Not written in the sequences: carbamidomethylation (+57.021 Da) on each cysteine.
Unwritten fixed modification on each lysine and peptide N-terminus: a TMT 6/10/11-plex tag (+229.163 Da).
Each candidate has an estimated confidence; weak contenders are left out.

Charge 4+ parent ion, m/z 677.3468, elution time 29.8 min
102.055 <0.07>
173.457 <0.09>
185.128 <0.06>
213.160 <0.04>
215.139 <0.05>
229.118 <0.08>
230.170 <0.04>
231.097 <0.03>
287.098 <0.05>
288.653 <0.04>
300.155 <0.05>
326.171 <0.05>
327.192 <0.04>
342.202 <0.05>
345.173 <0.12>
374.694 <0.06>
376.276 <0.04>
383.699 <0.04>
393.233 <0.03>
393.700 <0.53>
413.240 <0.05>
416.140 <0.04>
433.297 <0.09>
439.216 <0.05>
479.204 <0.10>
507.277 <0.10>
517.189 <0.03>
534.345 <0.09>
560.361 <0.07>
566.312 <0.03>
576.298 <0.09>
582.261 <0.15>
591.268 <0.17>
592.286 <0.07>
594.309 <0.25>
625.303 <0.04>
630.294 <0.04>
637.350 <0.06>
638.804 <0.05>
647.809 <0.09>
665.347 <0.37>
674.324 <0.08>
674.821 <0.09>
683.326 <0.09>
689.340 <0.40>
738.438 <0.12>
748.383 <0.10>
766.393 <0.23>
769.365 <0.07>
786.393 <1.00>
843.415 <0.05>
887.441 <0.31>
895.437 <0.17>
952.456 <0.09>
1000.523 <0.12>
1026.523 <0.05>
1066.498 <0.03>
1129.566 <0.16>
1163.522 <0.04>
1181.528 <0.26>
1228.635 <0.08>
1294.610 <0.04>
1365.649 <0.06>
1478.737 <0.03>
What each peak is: 102.055: imm. E, 185.128: internal-IA, 213.160: internal-LV, 215.139: internal-IT, 229.118: internal-DI, 230.170: intact tag, 231.097: y(4)-H2O++, 287.098: internal-GND, 300.155: internal-DIA, 342.202: internal-LVE, 345.173: y(6)++, 393.233: b(1), 393.700: y(7)++, 413.240: internal-DIAL, 416.140: internal-EGND, 479.204: y(4), 507.277: b(2), 566.312: a(3), 576.298: b(3)-H2O, 592.286: y(5), 594.309: b(3), 637.350: a(4), 665.347: b(4), 689.340: y(6), 748.383: b(5)-H2O, 766.393: b(5), 769.365: y(7)-NH3, 786.393: y(7), 887.441: y(8), 895.437: b(6), 952.456: b(7), 1000.523: y(9), 1066.498: b(8), 1129.566: y(10), 1163.522: b(9)-H2O, 1181.528: b(9), 1228.635: y(11), 1294.610: b(10), 1365.649: b(11), 1478.737: b(12)
Ranked matches:
1. YNSATEGNDIALVEITPPISCGR - 0.99
Molecular formula: C113[13C]4H189N30[15N]O40S
Error: +1.8 ppm
Share of listed intensity explained: 76%
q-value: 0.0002
Protein's organism: Homo sapiens
Neutral mass: 2705.358 Da
Order taken from the database: S20-R23

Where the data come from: Sample species: Homo sapiens. Conditions of this sample: material: sperm from semen; clinical group: normal. Digestion was done with trypsin. The instrument in this experiment was Orbitrap Fusion; ions were fragmented by HCD.